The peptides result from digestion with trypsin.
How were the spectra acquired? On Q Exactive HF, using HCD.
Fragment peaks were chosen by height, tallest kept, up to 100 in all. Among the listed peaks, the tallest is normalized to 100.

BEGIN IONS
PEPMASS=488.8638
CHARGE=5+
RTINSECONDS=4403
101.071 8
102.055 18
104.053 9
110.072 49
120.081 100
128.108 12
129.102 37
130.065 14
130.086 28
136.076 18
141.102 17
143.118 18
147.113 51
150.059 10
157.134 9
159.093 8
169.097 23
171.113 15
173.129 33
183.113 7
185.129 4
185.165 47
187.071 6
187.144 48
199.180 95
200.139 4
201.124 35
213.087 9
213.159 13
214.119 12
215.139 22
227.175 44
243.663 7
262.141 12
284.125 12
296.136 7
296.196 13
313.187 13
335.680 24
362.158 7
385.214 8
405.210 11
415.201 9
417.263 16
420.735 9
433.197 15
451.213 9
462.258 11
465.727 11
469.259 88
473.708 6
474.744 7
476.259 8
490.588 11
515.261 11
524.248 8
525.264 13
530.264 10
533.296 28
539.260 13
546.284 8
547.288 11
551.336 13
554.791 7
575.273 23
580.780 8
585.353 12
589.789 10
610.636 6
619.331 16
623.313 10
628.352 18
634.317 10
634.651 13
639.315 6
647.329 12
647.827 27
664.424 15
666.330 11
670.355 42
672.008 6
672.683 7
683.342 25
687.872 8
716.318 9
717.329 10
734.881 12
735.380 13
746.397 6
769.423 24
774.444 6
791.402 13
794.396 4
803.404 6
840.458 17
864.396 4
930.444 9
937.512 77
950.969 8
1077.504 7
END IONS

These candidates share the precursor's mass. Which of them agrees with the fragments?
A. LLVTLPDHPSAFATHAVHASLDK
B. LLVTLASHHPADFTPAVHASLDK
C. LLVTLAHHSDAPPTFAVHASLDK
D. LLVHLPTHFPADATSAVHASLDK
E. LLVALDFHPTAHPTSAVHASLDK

B, which is LLVTLASHHPADFTPAVHASLDK. A count of matched b and y ions gives 14 for A, 20 for B, 17 for C, 11 for D and 11 for E.

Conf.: 90%
Fragment assignments:
147.113 → y1 +K
262.141 → y2 +D
462.258 → y4 +SL
533.296 → y5 +A
670.355 → y6 +H
335.680 → y6²⁺
769.423 → y7 +V
385.214 → y7²⁺
840.458 → y8 +A
420.735 → y8²⁺
937.512 → y9 +P
469.259 → y9²⁺
734.881 → y14²⁺
803.404 → y15²⁺ +H
610.636 → y17³⁺ +SH
950.969 → y18²⁺ +A
634.317 → y18³⁺
672.008 → y19³⁺ +L
227.175 → b2 +LL
628.352 → b12²⁺
129.102 → y1-H2O
130.086 → y1-NH3
794.396 → y15-H2O²⁺
619.331 → b12-H2O²⁺
199.180 → a2
141.102 → int PA-CO
143.118 → int AV-CO
157.134 → int LA-CO
169.097 → int PA
171.113 → int AV
173.129 → int VT-CO
183.113 → int VT-H2O
185.129 → int LA
185.165 → int LV-CO
187.071 → int AD
187.144 → int TL-CO
201.124 → int VT
213.159 → int LV
215.139 → int TL
284.125 → int PAD
296.136 → int ASH
362.158 → int SHH
433.197 → int ASHH
476.259 → int PAVHA
110.072 → H immonium
120.081 → F immonium
634.651 → y18³⁺+i
735.380 → y14²⁺+i